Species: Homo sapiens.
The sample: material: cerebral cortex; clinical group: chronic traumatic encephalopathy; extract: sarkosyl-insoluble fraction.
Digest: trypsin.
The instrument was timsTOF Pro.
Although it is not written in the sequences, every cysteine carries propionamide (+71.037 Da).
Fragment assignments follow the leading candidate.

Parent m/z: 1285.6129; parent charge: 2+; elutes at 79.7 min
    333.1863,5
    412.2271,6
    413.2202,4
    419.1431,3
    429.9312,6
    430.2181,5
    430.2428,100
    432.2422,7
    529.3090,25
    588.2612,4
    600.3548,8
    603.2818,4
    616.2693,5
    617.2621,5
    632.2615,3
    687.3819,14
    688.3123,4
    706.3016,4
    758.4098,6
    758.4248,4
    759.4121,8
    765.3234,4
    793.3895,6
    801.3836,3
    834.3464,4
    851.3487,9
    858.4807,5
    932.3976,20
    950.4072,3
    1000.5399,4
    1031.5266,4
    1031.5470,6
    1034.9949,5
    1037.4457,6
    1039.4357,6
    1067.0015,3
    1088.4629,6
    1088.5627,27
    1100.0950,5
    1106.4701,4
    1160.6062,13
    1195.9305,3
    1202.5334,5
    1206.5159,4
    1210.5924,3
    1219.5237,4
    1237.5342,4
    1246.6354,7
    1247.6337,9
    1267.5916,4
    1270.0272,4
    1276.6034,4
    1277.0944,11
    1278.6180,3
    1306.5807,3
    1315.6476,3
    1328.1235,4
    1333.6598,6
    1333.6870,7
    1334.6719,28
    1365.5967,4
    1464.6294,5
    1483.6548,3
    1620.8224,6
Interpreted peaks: 333.1863 = y3 +SAR, 430.2428 = y4 +P, 529.3090 = y5 +V, 600.3548 = y6 +A, 687.3819 = y7 +S, 758.4098 = y8 +A, 1031.5470 = y11 +SSV, 1088.5627 = y12 +G, 1246.6354 = y14 +SA, 1333.6598 = y15 +S, 1620.8224 = y18 +SSI, 851.3487 = b8, 950.4072 = b9 +V, 1037.4457 = b10 +S, 412.2271 = y4-H2O, 413.2202 = y4-NH3, 1315.6476 = y15-H2O, 932.3976 = b9-H2O, 1106.4701 = b11-H2O, 1306.5807 = b13-H2O, 1464.6294 = b15-H2O, 1276.6034 = p-H2O(2+), 1277.0944 = p-NH3(2+), 1247.6337 = y14+i
Plausible peptides:
1. DSSLTEMSVSSISSAGSSVASAVPSAR (confidence 0.99)
Mods: none | Calculated monoisotopic mass: 2569.2177 Da | Mass error: -2.5 ppm | Matched intensity: 59% | Bonds covered: 13 of 26 | Source protein: Serine/threonine-protein kinase MARK1 (MARK1, Q9P0L2) | Protein positions: 522-548 | Organism: Homo sapiens | Residues the ladder does not order: D1-S8, S11-I12, S14-A15, S17-V19, S25-R27